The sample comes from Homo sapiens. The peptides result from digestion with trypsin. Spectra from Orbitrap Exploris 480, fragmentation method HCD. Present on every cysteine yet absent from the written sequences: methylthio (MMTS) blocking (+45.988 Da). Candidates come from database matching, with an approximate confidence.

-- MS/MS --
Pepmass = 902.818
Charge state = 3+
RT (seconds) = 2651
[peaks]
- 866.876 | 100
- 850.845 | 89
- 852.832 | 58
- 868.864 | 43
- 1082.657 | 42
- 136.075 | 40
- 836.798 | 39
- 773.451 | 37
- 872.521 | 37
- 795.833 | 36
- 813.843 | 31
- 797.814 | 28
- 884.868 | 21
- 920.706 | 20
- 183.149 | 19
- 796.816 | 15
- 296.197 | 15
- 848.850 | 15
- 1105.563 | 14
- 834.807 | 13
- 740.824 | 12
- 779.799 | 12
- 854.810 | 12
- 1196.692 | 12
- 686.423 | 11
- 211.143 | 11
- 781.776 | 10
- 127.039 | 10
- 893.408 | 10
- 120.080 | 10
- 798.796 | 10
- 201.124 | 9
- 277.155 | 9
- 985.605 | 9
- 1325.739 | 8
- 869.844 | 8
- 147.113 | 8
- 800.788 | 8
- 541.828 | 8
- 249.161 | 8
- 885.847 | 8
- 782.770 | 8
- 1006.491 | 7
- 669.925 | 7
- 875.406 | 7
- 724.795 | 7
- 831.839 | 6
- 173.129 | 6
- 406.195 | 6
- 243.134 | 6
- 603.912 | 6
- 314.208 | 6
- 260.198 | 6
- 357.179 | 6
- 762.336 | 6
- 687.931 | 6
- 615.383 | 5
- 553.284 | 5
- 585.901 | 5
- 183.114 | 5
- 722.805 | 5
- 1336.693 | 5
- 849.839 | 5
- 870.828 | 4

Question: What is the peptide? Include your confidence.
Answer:
1) LSLFADDMIVYLENPIVSAQNLLK - very strong, 99%

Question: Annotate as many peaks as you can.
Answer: 120.080: Imm-F, 136.075: Imm-Y, 147.113: y1, 173.129: a2, 183.114: b2-H2O, 201.124: b2, 260.198: y2, 296.197: b3-H2O, 314.208: b3, 357.179: internal LEN, 406.195: internal YLE, 541.828: y10++, 615.383: y5, 686.423: y6, 773.451: y7, 872.521: y8, 875.406: b8-H2O, 893.408: b8, 985.605: y9, 1006.491: b9, 1082.657: y10, 1105.563: b10, 1196.692: y11, 1325.739: y12